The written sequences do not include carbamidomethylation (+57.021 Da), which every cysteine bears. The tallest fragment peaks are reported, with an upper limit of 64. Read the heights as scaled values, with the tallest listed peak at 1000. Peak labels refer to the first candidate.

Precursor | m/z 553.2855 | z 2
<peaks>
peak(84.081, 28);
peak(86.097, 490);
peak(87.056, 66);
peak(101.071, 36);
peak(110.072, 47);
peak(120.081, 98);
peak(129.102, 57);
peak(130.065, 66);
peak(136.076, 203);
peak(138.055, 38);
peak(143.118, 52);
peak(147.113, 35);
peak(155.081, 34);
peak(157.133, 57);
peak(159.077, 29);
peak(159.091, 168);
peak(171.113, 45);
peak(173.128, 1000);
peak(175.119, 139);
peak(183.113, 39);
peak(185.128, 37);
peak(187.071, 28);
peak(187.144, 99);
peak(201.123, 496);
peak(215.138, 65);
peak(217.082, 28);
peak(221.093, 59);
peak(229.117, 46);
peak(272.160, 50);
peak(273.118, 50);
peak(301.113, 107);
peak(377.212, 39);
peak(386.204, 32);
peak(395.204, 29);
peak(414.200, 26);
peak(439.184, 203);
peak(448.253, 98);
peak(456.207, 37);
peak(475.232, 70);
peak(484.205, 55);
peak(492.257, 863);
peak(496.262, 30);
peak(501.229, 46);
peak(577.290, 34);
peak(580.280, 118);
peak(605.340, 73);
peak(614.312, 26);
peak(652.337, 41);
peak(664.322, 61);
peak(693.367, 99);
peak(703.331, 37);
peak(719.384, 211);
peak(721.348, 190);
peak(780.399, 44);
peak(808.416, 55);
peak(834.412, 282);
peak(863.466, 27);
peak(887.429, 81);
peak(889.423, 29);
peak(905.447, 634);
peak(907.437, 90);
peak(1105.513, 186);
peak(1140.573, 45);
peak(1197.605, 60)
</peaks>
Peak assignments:
immonium L/I: 86.10
immonium N: 87.06
immonium Y: 136.08
int. PG: 155.08
int. LA-CO: 157.13
int. AD-CO: 159.08
a_2: 173.13
y_1: 175.12
b_2-H2O: 183.11
int. LA: 185.13
int. AD: 187.07
b_2: 201.12
int. GY: 221.09
b_3: 272.16
int. ADN: 301.11
y_3: 395.20
int. LADN: 414.20
y_4-NH3: 475.23
b_5-NH3: 484.21
y_4: 492.26
b_5: 501.23
y_5: 605.34
b_6: 614.31
y_6: 719.38
y_7: 834.41
y_8-H2O: 887.43
y_8: 905.45
Sequence: SLADNIPGYR [firm, 99%]
Elemental formula: C48H76N14O16
Theoretical neutral mass: 1104.5564 Da
Share of listed intensity explained: 68%
Bonds covered: 7 of 9
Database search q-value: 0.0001

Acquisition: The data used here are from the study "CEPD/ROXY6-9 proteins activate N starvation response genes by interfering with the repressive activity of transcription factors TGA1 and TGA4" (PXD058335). Sampled organism(s): Arabidopsis thaliana. Roots labeled with 150 µM biotin for 1 h; streptavidin bead enrichment of biotinylated proteins, SDS-PAGE in-gel trypsin digest, C18 StageTip cleanup; nanoLC-MS/MS on Q Exactive HF, DDA top10 HCD. Digest: trypsin. The spectra were recorded on Q Exactive HF. Charge deconvolution was applied to those fragments whose charge was readable.